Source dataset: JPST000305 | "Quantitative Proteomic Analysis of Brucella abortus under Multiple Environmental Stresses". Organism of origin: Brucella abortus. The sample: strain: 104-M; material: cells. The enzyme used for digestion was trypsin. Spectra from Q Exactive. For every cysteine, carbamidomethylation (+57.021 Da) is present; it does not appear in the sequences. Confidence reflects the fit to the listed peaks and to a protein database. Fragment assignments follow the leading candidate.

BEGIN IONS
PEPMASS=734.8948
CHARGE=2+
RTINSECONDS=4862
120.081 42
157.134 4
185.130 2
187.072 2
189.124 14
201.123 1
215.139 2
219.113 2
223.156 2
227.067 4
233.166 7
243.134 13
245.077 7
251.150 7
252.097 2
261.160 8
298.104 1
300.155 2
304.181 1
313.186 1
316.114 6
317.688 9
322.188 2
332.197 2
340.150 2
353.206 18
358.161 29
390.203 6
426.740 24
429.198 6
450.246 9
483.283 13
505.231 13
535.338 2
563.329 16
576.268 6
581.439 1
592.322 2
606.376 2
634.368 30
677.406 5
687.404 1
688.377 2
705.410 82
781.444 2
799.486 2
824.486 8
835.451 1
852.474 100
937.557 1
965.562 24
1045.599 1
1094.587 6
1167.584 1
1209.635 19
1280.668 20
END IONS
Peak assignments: 189.124 = y_2 +LG; 251.150 = b_2 +HL; 322.188 = b_3 +A; 450.246 = b_4 +Q; 563.329 = b_5 +L; 634.368 = b_6 +A; 705.410 = b_7 +A; 353.206 = b_7++; 852.474 = b_8 +F; 426.740 = b_8++; 965.562 = b_9 +L; 483.283 = b_9++; 1209.635 = b_11 +ED; 1280.668 = b_12 +A; 304.181 = b_3-H2O; 688.377 = b_7-NH3; 835.451 = b_8-NH3; 223.156 = a_2; 535.338 = a_5; 606.376 = a_6; 677.406 = a_7; 937.557 = a_9; 157.134 = LA-CO internal; 185.130 = LA internal; 187.072 = DA internal; 215.139 = LE-CO internal; 219.113 = AF internal; 227.067 = ED-H2O internal; 233.166 = FL-CO internal; 243.134 = LE internal; 245.077 = ED internal; 261.160 = FL internal; 298.104 = EDA-H2O internal; 300.155 = DAL internal; 313.186 = LAQ internal; 316.114 = EDA internal; 332.197 = AFL internal; 340.150 = LED-H2O internal; 358.161 = LED internal; 390.203 = FLE internal; 429.198 = LEDA internal; 505.231 = FLED internal; 120.081 = imm. F
Likeliest peptide: HLAQLAAFLEDALG
Conf.: 99%
Molecular formula: C67H105N17O20
Explained intensity: 93%
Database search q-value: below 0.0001
Source protein: 2-oxoglutarate dehydrogenase E1 component (sucA, Q57AX5)
Measured neutral mass: 1467.775 Da
Order not fixed by the main ion series: H1-L2, E10-D11, L13-G14